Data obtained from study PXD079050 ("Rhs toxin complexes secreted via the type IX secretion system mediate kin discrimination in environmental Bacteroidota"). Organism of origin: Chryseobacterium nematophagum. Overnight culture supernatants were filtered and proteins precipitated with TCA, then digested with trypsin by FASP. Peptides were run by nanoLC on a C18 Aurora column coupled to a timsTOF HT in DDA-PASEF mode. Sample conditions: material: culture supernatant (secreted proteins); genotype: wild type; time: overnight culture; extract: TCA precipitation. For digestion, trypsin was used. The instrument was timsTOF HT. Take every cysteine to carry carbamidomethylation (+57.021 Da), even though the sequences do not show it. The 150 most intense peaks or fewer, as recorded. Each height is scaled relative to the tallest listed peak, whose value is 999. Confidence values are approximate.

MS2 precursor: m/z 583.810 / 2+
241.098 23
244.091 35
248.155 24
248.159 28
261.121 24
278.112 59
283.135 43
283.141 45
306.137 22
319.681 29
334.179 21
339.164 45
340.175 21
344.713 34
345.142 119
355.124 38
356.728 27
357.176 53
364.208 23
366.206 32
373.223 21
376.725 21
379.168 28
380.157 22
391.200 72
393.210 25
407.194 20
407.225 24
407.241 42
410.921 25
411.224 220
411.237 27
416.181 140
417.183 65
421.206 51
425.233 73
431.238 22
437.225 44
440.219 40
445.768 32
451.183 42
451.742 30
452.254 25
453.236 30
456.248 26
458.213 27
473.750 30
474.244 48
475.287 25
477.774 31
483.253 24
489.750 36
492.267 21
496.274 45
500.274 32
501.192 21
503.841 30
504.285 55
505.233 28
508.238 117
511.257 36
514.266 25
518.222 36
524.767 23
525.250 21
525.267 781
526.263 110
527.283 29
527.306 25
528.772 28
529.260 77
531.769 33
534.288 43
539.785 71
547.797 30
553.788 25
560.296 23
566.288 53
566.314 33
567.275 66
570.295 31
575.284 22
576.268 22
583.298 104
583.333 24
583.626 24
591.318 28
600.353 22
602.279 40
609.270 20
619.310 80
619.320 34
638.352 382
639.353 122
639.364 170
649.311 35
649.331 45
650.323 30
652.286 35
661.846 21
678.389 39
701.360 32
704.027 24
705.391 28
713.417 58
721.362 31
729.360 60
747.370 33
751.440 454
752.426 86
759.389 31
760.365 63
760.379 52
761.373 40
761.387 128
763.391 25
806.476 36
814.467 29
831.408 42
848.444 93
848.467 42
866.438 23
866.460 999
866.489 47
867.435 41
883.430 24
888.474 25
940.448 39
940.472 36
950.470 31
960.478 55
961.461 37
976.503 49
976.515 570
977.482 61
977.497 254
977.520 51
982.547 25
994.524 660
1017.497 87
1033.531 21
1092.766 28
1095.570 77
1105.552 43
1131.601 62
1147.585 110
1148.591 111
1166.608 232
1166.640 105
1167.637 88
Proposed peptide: ATQDLINYTK
Conf.: confident
PTMs: none; Calculated monoisotopic mass: 1165.5979 Da; Matched intensity: 55%; Bonds covered: 8 of 9; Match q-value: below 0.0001; Residues whose order the peaks leave open: T9-K10
Annotation: 244.091 int QD, 248.159 y(2), 278.112 int NY, 283.141 b(3)-H2O, 319.681 y(5)^2+, 345.142 int TQD, 357.176 int QDL, 391.200 int INY, 393.210 y(3)-H2O, 411.224 y(3), 416.181 b(4), 417.183 b(4) isotope, 456.248 int DLIN, 504.285 int LINY, 508.238 y(4)-NH3, 511.257 b(5)-H2O, 525.267 y(4), 529.260 b(5), 539.785 y(9)-NH3^2+, 575.284 precursor-NH3^2+, 638.352 y(5), 639.353 y(5) isotope, 751.440 y(6), 848.444 y(7)-H2O, 866.460 y(7), 976.515 y(8)-H2O, 977.497 y(8)-NH3, 977.520 y(8)-H2O isotope, 994.524 y(8), 1095.570 y(9), 1166.608 precursor